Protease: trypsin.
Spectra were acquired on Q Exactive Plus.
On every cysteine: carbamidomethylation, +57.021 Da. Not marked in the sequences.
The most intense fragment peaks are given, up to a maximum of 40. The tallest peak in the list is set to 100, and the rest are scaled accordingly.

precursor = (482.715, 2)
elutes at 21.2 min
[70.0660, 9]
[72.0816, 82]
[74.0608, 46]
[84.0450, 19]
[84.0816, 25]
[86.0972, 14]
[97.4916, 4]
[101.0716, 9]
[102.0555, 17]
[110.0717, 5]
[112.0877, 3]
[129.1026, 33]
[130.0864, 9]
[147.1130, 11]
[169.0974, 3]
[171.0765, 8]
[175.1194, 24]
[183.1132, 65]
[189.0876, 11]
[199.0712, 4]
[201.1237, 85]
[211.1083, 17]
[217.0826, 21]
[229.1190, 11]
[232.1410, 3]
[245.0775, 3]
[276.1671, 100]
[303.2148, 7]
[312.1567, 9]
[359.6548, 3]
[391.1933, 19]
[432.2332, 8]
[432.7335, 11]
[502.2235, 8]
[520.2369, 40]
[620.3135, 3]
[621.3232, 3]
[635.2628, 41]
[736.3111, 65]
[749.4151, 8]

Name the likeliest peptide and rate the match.
- EVTDEDTR - 99%

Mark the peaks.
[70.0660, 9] ?
[72.0816, 82] immonium V
[74.0608, 46] immonium T
[84.0450, 19] immonium E-H2O
[84.0816, 25] ?
[86.0972, 14] ?
[97.4916, 4] ?
[101.0716, 9] ?
[102.0555, 17] a1+
[110.0717, 5] ?
[112.0877, 3] immonium R-NH3
[129.1026, 33] ?
[130.0864, 9] ?
[147.1130, 11] ?
[169.0974, 3] ?
[171.0765, 8] ?
[175.1194, 24] y1+
[183.1132, 65] ?
[189.0876, 11] int(TD-CO)
[199.0712, 4] int(TD-H2O)
[201.1237, 85] a2+
[211.1083, 17] b2-H2O+
[217.0826, 21] int(TD)
[229.1190, 11] b2+
[232.1410, 3] ?
[245.0775, 3] int(DE)
[276.1671, 100] y2+
[303.2148, 7] ?
[312.1567, 9] b3-H2O+
[359.6548, 3] y6-H2O++
[391.1933, 19] y3+
[432.2332, 8] ?
[432.7335, 11] ?
[502.2235, 8] y4-H2O+
[520.2369, 40] y4+
[620.3135, 3] ?
[621.3232, 3] ?
[635.2628, 41] y5+
[736.3111, 65] y6+
[749.4151, 8] ?

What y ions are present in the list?
y1, y2, y3, y4, y5 and y6.

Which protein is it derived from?
Transient receptor potential cation channel subfamily V member 4 (Trpv4, Q9EPK8), residues 393 to 400.

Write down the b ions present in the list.
b2.

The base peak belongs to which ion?
The annotation at m/z 276.1671 is y2+, which stands for the last 2 residues (TR), charge 1+.